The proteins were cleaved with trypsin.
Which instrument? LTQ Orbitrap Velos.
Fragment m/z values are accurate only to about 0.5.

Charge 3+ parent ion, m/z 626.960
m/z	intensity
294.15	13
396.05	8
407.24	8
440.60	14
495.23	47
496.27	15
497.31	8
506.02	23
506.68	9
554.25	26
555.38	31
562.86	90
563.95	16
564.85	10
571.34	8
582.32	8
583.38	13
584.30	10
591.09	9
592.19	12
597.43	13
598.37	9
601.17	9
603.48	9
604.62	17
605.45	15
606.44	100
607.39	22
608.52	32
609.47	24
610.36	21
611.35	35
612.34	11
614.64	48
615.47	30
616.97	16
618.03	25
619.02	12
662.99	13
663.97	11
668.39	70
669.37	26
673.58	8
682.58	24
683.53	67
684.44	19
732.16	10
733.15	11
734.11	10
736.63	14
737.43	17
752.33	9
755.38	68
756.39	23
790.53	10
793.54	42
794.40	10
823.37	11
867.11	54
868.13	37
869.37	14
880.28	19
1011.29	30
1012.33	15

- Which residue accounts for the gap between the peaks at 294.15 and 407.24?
  The observed gap, 113.09, agrees with the residue mass of leucine or isoleucine (L/I), 113.08.

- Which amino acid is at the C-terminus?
  Lysine, i.e. K.

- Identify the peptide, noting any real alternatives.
  YM[Oxidation]AGDPTAGMLSGGFLFK
Reliability: 99%
Not ruled out: none in contention

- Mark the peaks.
  y2 +FK (294.15), y3 +L (407.24), y5 +GF (611.35), y6 +G (668.39), y7 +S (755.38), y12^2+ (614.64), b7 (752.33), b8 +A (823.37), b9 +G (880.28), b9^2+ (440.60), b10 +M (1011.29), b11^2+ +L (562.86), b12^2+ +S (606.44), b16^2+ (793.54), b17^2+ +F (867.11), y4 or b5 (554.25), y5 iso1 (612.34), y6 iso1 (669.37), y7 iso1 (756.39), b10 iso1 (1012.33)

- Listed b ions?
  b7, b8, b9, b10, b11, b12, b16 and b17.

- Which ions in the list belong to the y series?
  y2, y3, y5, y6, y7 and y12.

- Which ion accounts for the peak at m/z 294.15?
  m/z 294.15 = y2; the last 2 residues (FK), charge 1+.

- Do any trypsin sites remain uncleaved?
  It has none.